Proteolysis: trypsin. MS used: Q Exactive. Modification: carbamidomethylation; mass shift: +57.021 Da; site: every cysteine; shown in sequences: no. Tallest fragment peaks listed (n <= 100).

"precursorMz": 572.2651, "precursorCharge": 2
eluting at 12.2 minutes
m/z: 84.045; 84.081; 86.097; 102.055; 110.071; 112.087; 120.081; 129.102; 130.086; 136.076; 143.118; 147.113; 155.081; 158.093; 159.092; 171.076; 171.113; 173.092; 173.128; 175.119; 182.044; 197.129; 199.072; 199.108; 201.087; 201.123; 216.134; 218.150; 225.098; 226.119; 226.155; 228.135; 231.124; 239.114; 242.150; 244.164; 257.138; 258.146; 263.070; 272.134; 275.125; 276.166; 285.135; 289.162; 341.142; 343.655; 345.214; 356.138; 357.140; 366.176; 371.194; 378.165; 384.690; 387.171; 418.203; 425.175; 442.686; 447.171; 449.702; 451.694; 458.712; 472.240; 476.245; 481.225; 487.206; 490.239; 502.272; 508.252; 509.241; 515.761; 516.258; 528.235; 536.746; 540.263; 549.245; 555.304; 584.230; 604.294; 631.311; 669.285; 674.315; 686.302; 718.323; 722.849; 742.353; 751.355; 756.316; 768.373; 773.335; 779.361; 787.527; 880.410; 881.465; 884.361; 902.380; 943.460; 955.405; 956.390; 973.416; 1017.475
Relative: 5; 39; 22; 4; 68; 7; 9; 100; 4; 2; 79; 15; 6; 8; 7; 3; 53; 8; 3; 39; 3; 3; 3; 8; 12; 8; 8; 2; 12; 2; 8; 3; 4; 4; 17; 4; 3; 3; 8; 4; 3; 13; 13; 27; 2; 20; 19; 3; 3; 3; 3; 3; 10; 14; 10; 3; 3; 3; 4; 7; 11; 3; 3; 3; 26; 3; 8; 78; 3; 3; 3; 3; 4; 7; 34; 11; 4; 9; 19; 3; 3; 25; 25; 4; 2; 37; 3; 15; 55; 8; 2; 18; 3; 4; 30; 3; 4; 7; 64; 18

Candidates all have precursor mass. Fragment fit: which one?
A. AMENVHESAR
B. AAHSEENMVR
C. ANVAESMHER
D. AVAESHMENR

Pick D, AVAESHMENR. Matched b and y ions by option: 2 for A, 2 for B, 2 for C and 16 for D.

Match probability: 99%
Peak labels: {"84.045": "Imm-E-H2O", "102.055": "Imm-E", "110.071": "Imm-H", "112.087": "Imm-R-NH3", "143.118": "a2", "158.093": "y1-NH3", "171.113": "b2", "173.092": "internal AE-CO", "175.119": "y1", "201.087": "internal AE", "225.098": "internal SH", "242.150": "b3", "272.134": "y2-NH3", "289.162": "y2", "343.655": "y5++", "356.138": "internal SHM", "371.194": "b4", "378.165": "y6-H2O++", "387.171": "y6++", "418.203": "y3", "425.175": "internal AESH", "442.686": "y7-H2O++", "451.694": "y7++", "487.206": "y8++", "528.235": "y9-NH3++", "536.746": "y9++", "549.245": "y4", "686.302": "y5", "756.316": "y6-NH3", "773.335": "y6", "884.361": "y7-H2O", "902.380": "y7", "955.405": "y8-H2O", "956.390": "y8-NH3", "973.416": "y8"}